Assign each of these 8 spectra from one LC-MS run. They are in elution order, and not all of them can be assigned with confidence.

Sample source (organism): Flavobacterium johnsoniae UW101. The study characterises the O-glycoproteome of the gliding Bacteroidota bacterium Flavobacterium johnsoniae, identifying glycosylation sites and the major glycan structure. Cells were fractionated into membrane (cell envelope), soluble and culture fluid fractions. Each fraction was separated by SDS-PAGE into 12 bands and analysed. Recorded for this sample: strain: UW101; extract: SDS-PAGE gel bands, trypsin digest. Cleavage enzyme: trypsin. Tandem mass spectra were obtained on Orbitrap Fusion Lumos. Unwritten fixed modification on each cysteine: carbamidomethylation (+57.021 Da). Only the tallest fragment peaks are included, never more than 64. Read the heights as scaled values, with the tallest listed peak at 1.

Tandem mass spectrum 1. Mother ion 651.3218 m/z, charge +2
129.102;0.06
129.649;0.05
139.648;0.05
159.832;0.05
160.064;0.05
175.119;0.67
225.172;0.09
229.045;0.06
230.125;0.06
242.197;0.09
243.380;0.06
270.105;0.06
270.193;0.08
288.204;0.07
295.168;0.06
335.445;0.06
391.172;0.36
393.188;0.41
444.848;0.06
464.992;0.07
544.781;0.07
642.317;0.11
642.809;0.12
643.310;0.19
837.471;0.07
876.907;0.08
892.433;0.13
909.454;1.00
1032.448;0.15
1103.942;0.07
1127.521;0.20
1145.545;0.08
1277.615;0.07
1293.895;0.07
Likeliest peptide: RIPAQGGNDW[+31.9898]R
Assignment confidence: 0.40
Annotation: 175.119 [y1] | 393.188 [y2] | 1032.448 [y9] | 270.193 [b2] | 909.454 [b9] | 1127.521 [b10] | 892.433 [b9-NH3] | 242.197 [a2] | 642.317 [p-H2O++] | 642.809 [p-NH3++] | 643.310 [p-NH3++ 13C]

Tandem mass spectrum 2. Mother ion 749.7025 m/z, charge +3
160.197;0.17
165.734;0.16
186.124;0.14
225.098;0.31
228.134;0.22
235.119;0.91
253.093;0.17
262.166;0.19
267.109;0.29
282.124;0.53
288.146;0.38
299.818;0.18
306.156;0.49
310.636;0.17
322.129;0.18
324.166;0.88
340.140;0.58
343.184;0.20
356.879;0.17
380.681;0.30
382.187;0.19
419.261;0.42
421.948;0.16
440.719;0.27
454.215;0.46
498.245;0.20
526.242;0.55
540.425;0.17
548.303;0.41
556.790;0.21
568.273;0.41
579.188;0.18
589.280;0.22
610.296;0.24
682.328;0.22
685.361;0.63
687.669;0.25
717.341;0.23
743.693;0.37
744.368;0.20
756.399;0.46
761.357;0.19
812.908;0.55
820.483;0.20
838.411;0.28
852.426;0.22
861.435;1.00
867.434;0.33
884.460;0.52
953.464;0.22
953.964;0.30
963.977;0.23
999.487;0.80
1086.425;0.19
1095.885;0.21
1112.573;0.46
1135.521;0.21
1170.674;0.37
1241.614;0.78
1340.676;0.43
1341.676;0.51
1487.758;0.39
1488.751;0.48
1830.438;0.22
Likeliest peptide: VSHW[+15.9949]PHFVEIDQAHESGKK
Assignment confidence: 0.75
Annotation: 419.261 [y4] | 548.303 [y5] | 685.361 [y6] | 343.184 [y6++] | 756.399 [y7] | 884.460 [y8] | 999.487 [y9] | 1112.573 [y10] | 556.790 [y10++] | 1241.614 [y11] | 1340.676 [y12] | 1487.758 [y13] | 812.908 [y14++] | 861.435 [y15++] | 687.669 [y17+++] | 324.166 [b3] | 526.242 [b4] | 380.681 [b6++] | 454.215 [b7++] | 1135.521 [b9] | 568.273 [b9++] | 682.328 [b11++] | 867.434 [y8-NH3] | 852.426 [y15-H2O++] | 953.464 [y16-H2O++] | 953.964 [y16-NH3++] | 306.156 [b3-H2O] | 498.245 [a4] | 743.693 [p-H2O+++] | 186.124 [int(GK)] | 225.098 [int(SH)] | 235.119 [int(PH)] | 267.109 [int(HE)] | 340.140 [int(HW[+15.9949])] | 382.187 [int(PHF)] | 610.296 [int(PHFVE)] | 1341.676 [y12 13C] | 1488.751 [y13 13C]

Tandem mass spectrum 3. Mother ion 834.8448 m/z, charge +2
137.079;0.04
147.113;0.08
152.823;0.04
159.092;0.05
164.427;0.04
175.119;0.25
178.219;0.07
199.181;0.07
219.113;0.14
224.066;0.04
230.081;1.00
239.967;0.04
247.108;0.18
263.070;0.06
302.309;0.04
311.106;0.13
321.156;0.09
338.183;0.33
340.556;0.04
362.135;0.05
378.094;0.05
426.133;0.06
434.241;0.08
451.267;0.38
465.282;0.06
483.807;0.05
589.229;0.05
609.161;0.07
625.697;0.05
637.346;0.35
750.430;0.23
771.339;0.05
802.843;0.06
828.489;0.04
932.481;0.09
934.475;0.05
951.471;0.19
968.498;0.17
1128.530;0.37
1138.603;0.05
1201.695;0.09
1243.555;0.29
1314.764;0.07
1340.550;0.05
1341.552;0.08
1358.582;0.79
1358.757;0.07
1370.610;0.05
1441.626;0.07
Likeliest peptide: YM[+15.9949]DDCW[+31.9898]LWLYR
Assignment confidence: 0.90
Calculated mass: 1667.6749 Da
Mass error: +0.1 ppm
Share of listed intensity explained: 64%
Bond coverage: 9 of 10
Annotation: 175.119 [y1] | 338.183 [y2] | 451.267 [y3] | 637.346 [y4] | 750.430 [y5] | 968.498 [y6] | 1128.530 [y7] | 1243.555 [y8] | 1358.582 [y9] | 311.106 [b2] | 426.133 [b3] | 321.156 [y2-NH3] | 434.241 [y3-NH3] | 951.471 [y6-NH3] | 1341.552 [y9-NH3] | 1441.626 [y10-CH4SO] | 247.108 [b2-CH4SO] | 362.135 [b3-CH4SO] | 802.843 [p-CH4SO++] | 263.070 [int(M[+15.9949]D)] | 378.094 [int(M[+15.9949]DD)] | 609.161 [int(DDCW[+31.9898])] | 159.092 [imm W]

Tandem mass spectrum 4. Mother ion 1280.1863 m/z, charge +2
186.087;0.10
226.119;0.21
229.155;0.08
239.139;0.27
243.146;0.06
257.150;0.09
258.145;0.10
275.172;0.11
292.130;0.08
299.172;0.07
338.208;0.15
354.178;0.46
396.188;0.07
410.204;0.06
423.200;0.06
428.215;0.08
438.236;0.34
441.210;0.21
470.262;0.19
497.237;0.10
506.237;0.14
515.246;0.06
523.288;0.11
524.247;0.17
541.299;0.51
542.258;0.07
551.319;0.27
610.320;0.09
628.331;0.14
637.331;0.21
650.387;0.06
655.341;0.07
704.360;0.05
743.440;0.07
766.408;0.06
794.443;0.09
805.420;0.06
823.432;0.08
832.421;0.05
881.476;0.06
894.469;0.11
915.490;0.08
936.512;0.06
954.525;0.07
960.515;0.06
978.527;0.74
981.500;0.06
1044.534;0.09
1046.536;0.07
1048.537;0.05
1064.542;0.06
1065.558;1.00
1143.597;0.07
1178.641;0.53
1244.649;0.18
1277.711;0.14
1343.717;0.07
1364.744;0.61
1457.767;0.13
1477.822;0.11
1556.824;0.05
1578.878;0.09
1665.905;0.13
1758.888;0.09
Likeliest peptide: [+42.0106]-ITVNAPQQSTISVISPSGSVIYQK
Assignment confidence: 0.85
Calculated mass: 2558.3592 Da
Mass error: -0.4 ppm
Share of listed intensity explained: 75%
Bond coverage: 18 of 23
Annotation: 275.172 [y2] | 438.236 [y3] | 551.319 [y4] | 650.387 [y5] | 794.443 [y7] | 881.476 [y8] | 978.527 [y9] | 1065.558 [y10] | 1178.641 [y11] | 1277.711 [y12] | 1364.744 [y13] | 1477.822 [y14] | 1578.878 [y15] | 1665.905 [y16] | 257.150 [b2] | 470.262 [b4] | 541.299 [b5] | 766.408 [b7] | 894.469 [b8] | 981.500 [b9] | 258.145 [y2-NH3] | 960.515 [y9-H2O] | 1048.537 [y10-NH3] | 1143.597 [y22-NH3++] | 239.139 [b2-H2O] | 338.208 [b3-H2O] | 523.288 [b5-H2O] | 1064.542 [b10-H2O] | 229.155 [a2] | 186.087 [int(NA)] | 226.119 [int(PQ)] | 292.130 [int(YQ)] | 354.178 [int(PQQ)] | 428.215 [int(PSGSV)] | 441.210 [int(PQQS)] | 542.258 [int(PQQST)] | 655.341 [int(PQQSTI)]

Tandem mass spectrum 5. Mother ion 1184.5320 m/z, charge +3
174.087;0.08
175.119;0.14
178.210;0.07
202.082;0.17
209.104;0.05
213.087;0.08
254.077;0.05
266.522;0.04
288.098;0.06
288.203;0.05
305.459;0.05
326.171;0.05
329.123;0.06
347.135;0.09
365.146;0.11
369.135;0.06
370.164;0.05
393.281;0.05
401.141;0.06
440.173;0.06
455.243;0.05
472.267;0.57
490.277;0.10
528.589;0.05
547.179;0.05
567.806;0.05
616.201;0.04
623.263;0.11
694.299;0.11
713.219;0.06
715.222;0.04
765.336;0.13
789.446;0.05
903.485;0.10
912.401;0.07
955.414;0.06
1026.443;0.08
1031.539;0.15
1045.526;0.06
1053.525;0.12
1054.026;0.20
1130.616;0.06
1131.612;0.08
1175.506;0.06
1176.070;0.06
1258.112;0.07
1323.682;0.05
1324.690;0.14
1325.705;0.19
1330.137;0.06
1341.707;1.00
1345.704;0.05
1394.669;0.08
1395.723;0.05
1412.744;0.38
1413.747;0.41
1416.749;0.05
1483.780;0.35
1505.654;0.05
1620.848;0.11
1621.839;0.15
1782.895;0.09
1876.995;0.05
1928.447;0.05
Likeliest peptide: NSYGNNDEGSFGGFPDLCHAAPNVQNWLW[+15.9949]LR
Assignment confidence: 0.40
Annotation: 175.119 [y1] | 288.203 [y2] | 490.277 [y3] | 789.446 [y5] | 903.485 [y6] | 1031.539 [y7] | 1130.616 [y8] | 1341.707 [y10] | 1412.744 [y11] | 1483.780 [y12] | 1620.848 [y13] | 1053.525 [y17++] | 202.082 [b2] | 365.146 [b3] | 472.267 [y3-H2O] | 1324.690 [y10-NH3] | 1395.723 [y11-NH3] | 347.135 [b3-H2O] | 174.087 [a2] | 209.104 [int(HA)] | 213.087 [int(PD)] | 326.171 [int(PDL)] | 369.135 [int(CHA)] | 401.141 [int(GNND)] | 440.173 [int(CHAA)] | 623.263 [int(PDLCH)] | 694.299 [int(PDLCHA)] | 1054.026 [y17++ 13C] | 1131.612 [y8 13C] | 1413.747 [y11 13C] | 1621.839 [y13 13C]

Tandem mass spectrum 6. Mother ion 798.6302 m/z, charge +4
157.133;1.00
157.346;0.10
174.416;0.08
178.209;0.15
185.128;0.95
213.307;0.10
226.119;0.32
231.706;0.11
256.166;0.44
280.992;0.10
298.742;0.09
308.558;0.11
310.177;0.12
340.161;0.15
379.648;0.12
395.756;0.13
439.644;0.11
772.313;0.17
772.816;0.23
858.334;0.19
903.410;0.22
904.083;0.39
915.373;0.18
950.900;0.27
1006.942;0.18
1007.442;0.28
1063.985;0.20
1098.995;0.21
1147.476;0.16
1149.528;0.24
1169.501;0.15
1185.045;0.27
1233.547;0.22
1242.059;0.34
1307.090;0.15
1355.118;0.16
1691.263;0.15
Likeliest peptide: ALAIDPQNATALLAIGDAYYGANNQNEAYK plus a calcium ion in place of two protons (+37.947 Da), site not determined
Assignment confidence: 0.40
Annotation: 310.177 [y2] | 772.313 [y13++] | 858.334 [y15++] | 1006.942 [y18++] | 1098.995 [y20++] | 1149.528 [y21++] | 1185.045 [y22++] | 1242.059 [y23++] | 185.128 [b2] | 256.166 [b3] | 1233.547 [y23-NH3++] | 157.133 [a2] | 226.119 [int(PQ)] | 340.161 [int(PQN)] | 772.816 [y13++ 13C] | 1007.442 [y18++ 13C]

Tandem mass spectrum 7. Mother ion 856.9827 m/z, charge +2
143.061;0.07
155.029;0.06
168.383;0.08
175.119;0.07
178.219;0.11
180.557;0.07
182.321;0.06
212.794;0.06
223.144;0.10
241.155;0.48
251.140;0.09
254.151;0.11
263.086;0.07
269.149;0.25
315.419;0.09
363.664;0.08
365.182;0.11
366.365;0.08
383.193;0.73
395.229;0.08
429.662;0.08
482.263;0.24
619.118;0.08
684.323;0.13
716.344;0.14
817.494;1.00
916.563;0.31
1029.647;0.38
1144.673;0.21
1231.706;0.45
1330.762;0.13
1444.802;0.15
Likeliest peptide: [+26.0157]-ELNVSDLVPGVYIIR
Assignment confidence: 0.85
Calculated mass: 1711.9509 Da
Mass error: -0.0 ppm
Share of listed intensity explained: 74%
Bond coverage: 8 of 14
Annotation: 175.119 [y1] | 817.494 [y7] | 916.563 [y8] | 1029.647 [y9] | 1144.673 [y10] | 1231.706 [y11] | 269.149 [b2] | 383.193 [b3] | 482.263 [b4] | 684.323 [b6] | 251.140 [b2-H2O] | 365.182 [b3-H2O] | 241.155 [a2] | 254.151 [int(VPG)]

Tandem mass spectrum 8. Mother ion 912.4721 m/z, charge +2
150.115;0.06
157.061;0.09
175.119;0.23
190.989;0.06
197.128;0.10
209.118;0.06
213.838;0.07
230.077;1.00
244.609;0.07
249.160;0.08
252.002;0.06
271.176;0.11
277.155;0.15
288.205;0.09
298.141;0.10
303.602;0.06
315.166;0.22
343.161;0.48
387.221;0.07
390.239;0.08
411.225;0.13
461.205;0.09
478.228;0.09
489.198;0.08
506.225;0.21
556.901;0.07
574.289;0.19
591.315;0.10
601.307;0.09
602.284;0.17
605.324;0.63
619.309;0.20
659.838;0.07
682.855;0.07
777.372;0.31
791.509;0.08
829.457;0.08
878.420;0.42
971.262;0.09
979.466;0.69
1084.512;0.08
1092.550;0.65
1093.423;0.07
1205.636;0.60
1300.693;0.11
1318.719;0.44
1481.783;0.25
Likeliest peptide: NN[+0.9840]IYLLLTTGDWMLR
Assignment confidence: 0.90
Could also be: N[+0.9840]NIYLLLTTGDWMLR (confidence 0.10)
Localization is not certain.
Calculated mass: 1822.9288 Da
Mass error: +0.5 ppm
Share of listed intensity explained: 78%
Bond coverage: 11 of 14
Annotation for the leading candidate: 175.119 [y1] | 288.205 [y2] | 605.324 [y4] | 777.372 [y6] | 878.420 [y7] | 979.466 [y8] | 1092.550 [y9] | 1205.636 [y10] | 1318.719 [y11] | 1481.783 [y12] | 230.077 [b2] | 343.161 [b3] | 506.225 [b4] | 619.309 [b5] | 271.176 [y2-NH3] | 489.198 [b4-NH3] | 602.284 [b5-NH3] | 315.166 [a3] | 478.228 [a4] | 591.315 [a5] | 249.160 [int(IY-CO)] | 277.155 [int(IY)] | 390.239 [int(IYL)]